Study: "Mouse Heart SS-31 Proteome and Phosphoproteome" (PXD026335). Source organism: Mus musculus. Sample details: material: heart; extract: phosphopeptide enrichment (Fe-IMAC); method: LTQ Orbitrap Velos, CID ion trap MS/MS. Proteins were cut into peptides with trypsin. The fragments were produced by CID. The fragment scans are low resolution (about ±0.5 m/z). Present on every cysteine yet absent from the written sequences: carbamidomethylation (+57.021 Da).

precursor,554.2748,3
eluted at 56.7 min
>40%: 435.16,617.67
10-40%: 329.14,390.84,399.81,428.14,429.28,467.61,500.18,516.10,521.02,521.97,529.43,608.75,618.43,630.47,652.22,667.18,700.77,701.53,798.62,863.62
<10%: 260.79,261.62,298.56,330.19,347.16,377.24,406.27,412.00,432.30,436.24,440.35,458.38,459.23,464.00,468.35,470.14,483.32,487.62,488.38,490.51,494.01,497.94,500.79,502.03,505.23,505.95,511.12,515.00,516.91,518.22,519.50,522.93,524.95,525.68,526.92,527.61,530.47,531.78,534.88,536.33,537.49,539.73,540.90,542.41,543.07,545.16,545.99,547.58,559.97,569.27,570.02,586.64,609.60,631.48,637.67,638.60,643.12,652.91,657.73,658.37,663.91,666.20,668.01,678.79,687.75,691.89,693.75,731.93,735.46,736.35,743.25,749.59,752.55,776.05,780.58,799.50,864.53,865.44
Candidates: {"YPS(+79.97)PPLKPATAEPGR": 0.99}
Error: +0.2 ppm
Protein's organism: Mus musculus
Order not shown by the fragments: P2-S3, P5-L6, P8-A9, P13-R15
Fragment ions:
ion	m/z
y3	329.14
y8-H2O^2	390.84
y8^2	399.81
b3	428.14
y13-H3PO4^3	435.16
y4	458.38
y14^3	500.18
prec-H3PO4^3	521.97
y5	529.43
y11^2	569.27
y12^2	617.67
y6	630.47
y6 isotope	631.48
y13-H3PO4^2	652.22
b12^2	667.18
y14-H3PO4^2 or y13^2	700.77
b6	735.46
b6 isotope	736.35
y8	798.62
y8 isotope	799.50
b7	863.62
b7 isotope	864.53